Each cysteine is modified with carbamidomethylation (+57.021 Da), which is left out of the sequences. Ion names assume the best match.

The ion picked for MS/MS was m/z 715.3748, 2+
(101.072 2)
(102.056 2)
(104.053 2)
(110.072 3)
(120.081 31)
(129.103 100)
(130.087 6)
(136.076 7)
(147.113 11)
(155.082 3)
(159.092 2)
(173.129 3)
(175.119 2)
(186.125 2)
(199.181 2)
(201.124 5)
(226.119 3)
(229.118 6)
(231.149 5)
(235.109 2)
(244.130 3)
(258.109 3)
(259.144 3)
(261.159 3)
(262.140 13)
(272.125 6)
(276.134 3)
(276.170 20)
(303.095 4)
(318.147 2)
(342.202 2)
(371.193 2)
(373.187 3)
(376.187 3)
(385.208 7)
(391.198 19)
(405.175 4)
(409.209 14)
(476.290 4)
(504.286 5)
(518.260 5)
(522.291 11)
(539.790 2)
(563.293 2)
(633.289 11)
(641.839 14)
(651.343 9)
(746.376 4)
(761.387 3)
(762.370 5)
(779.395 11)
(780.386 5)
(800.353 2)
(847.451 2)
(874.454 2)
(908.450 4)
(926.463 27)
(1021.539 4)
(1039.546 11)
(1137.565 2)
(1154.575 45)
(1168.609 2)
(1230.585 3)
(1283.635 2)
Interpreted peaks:
  101.07 imm(Q)
  102.06 imm(E)
  120.08 imm(F)
  129.10 y1-H2O
  130.09 y1-NH3
  147.11 y1
  201.12 int. DI-CO
  229.12 int. DI
  244.13 y2-H2O
  258.11 int. QE
  259.14 b2-NH3
  261.16 int. IF
  262.14 y2
  276.13 int. FQ
  276.17 b2
  371.19 int. QEI
  373.19 b3-H2O
  376.19 int. DIF
  391.20 b3
  405.18 int. FQE
  409.21 y3
  476.29 a4
  504.29 b4
  518.26 int. IFQE
  522.29 y4
  641.84 y10²⁺
  908.45 b7
  926.46 y7
  1021.54 b8
  1039.55 y8
  1154.58 y9
  1168.61 b9
  1283.64 b10
Possible peptides:
- FKDIFQEIFDK (confidence 99%)
Calculated mass: 1428.7289 Da | Mass error: +4.3 ppm | Taxon: Homo sapiens | Observed mass: 1428.735 Da

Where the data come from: Sample: Homo sapiens. The sample: material: brain tissue; clinical group: idiopathic Parkinson's disease. Proteins were subjected to digestion with trypsin. For these measurements the instrument was Q Exactive HF and fragmentation was done by HCD.